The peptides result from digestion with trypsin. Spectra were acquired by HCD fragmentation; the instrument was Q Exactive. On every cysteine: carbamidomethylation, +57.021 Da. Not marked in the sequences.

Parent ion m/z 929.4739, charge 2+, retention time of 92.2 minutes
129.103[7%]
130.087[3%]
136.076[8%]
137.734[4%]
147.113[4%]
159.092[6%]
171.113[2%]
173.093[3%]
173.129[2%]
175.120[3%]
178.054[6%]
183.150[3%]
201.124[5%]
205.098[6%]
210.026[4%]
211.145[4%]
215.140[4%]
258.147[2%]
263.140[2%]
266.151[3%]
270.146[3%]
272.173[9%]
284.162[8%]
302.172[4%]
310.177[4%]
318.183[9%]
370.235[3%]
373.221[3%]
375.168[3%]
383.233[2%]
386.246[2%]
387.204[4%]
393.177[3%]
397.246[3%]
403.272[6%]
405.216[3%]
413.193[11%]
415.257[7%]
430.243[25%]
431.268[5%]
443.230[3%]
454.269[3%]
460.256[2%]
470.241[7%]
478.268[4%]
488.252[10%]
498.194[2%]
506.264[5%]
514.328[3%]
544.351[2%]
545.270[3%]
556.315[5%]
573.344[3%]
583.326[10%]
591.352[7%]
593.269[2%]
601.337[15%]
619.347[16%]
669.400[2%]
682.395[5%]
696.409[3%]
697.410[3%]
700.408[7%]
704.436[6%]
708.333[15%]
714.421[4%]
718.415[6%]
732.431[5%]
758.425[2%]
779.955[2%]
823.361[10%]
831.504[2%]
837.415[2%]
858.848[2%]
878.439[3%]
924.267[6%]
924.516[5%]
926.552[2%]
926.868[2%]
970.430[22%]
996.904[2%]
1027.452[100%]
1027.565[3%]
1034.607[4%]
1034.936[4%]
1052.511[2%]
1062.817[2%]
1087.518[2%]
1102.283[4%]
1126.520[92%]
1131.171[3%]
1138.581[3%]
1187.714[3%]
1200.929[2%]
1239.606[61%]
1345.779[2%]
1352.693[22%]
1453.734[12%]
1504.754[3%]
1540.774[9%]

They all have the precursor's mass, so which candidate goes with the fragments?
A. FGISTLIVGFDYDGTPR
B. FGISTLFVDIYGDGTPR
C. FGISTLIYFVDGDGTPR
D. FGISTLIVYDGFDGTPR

Candidate A, FGISTLIVGFDYDGTPR. For the b and y ions, the match counts are 21 for A, 15 for B, 16 for C and 18 for D.

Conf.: 99%
Fragment ions: 1027.452: y9; 1126.520: y10; 1239.606: y11; 430.243: y4; 970.430: y8; 1352.693: y12; 619.347: b6; 601.337: b6-18; 708.333: y6; 1453.734: y13; 488.252: b5-18; 823.361: y7; 272.173: y2; 1540.774: y14; 318.183: b3; 284.162: internal-IST-18; 136.076: imm Y; 591.352: a6; 415.257: internal-ISTL; 704.436: a7; 205.098: b2; 201.124: internal-IS; 506.264: b5; 732.431: b7; 387.204: b4-18; 215.140: internal-TL; 714.421: b7-18; 478.268: a5; 302.172: internal-IST; 545.270: y5; 175.120: y1; 405.216: b4; 373.221: y3; 173.129: internal-IS-28; 258.147: internal-GIS; 831.504: b8; 171.113: internal-GI